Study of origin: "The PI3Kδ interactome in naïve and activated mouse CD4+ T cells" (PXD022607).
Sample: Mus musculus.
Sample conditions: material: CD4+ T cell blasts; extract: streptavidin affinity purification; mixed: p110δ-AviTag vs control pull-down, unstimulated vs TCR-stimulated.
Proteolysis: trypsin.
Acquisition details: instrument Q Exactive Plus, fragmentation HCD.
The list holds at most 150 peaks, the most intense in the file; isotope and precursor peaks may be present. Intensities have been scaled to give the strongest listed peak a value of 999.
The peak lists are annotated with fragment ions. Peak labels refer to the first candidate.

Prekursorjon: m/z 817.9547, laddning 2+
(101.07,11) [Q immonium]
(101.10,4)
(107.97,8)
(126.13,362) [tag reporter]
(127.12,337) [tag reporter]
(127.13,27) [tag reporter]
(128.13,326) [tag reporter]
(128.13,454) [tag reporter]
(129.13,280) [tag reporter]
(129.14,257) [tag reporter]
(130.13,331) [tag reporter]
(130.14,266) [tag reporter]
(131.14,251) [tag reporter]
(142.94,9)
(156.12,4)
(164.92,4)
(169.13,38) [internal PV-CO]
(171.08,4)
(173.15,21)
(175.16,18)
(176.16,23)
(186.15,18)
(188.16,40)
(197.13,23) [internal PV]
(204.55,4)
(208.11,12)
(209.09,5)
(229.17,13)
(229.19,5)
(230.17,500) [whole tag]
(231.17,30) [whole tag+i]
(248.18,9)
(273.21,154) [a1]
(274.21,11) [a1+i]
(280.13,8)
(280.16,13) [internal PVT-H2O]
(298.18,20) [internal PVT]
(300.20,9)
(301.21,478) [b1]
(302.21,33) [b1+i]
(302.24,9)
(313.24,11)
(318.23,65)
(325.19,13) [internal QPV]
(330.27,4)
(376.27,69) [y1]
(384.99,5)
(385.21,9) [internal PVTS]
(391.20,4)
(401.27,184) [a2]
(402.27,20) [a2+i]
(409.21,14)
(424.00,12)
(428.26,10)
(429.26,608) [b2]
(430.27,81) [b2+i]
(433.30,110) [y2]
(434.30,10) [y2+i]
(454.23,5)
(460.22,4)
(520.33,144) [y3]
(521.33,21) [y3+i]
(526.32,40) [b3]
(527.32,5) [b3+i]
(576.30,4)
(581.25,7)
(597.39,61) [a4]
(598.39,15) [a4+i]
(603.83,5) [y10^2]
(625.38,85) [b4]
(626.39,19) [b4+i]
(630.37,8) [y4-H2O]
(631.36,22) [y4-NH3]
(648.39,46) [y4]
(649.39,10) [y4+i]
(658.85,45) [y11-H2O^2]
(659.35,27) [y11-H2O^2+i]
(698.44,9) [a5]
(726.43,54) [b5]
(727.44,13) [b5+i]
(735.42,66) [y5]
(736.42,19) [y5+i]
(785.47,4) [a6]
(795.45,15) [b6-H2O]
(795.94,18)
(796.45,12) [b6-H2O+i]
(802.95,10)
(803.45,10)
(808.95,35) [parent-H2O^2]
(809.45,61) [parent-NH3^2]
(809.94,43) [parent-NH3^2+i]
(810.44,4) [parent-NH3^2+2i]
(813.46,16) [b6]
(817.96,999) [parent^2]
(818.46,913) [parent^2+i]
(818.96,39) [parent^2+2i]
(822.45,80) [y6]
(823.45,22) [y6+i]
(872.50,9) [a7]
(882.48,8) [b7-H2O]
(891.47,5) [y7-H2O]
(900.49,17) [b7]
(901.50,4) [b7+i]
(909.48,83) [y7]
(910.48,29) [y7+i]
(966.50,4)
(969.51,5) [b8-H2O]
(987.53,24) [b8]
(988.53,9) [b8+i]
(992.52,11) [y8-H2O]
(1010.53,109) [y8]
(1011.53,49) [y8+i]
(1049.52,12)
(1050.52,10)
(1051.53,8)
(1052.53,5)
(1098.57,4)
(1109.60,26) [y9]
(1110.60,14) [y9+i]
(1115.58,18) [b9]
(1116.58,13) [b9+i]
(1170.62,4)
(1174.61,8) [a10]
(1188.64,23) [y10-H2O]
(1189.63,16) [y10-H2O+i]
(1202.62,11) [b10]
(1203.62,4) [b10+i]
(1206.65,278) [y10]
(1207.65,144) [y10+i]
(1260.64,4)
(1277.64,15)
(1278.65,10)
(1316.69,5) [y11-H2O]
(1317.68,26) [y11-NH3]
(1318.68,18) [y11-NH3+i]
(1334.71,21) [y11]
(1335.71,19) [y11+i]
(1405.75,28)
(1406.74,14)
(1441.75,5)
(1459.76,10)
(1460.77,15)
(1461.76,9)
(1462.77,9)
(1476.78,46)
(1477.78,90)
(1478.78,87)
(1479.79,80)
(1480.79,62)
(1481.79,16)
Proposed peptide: [TMT6plex]-AQPVTSSSQSGK[TMT6plex]
Estimated probability: 99%
Mods: a TMT 6/10/11-plex tag on the N-terminus and a TMT 6/10/11-plex tag on K12
Precursor error: -5.7 ppm
Backbone bonds with an ion: 11 of 11
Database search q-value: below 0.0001
Residues whose order the peaks leave open: none